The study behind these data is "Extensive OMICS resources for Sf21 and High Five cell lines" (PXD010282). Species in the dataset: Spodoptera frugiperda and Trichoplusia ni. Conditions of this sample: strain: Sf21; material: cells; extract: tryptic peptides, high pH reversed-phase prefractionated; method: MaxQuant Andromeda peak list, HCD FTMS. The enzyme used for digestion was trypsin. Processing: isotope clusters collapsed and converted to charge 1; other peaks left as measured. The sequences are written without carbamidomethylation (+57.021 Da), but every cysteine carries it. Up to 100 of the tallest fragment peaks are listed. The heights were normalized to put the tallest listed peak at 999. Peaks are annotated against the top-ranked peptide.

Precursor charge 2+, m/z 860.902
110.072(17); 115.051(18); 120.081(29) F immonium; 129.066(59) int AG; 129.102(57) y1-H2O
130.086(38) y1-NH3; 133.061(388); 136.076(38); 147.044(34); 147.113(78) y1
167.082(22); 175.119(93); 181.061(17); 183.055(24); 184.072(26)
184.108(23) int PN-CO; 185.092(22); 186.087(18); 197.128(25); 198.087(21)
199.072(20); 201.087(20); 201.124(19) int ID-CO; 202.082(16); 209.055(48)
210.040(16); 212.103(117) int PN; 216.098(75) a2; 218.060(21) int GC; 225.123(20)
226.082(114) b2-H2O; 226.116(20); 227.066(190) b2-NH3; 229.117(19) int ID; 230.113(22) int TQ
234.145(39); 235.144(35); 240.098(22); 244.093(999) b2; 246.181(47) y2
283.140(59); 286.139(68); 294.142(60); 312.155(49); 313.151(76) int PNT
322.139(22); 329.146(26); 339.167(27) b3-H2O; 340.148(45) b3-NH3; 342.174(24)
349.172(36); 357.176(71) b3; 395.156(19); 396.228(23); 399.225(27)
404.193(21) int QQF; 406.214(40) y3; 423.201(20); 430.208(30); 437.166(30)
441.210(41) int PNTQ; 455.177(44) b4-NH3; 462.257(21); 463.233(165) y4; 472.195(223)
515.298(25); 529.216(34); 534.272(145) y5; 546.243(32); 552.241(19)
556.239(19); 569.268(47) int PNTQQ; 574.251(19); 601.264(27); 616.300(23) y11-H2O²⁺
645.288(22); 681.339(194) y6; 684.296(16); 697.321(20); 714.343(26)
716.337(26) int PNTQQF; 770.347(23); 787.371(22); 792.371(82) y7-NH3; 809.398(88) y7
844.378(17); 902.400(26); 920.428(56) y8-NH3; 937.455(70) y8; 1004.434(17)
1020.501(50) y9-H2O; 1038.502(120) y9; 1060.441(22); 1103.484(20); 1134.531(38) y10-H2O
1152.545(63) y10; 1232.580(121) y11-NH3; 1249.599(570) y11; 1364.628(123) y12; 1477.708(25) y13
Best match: DQIDPNTQQFAGCVK - 0.99
Modified residues: only the fixed ones
Calculated monoisotopic mass: 1719.7886 Da
Intensity explained: 66%
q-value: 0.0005
Protein: SFRICE_014833 (LOC118264576, A0A2H1VQ05)
Position in protein: 49-63
Organism: Spodoptera frugiperda
Observed mass: 1719.789 Da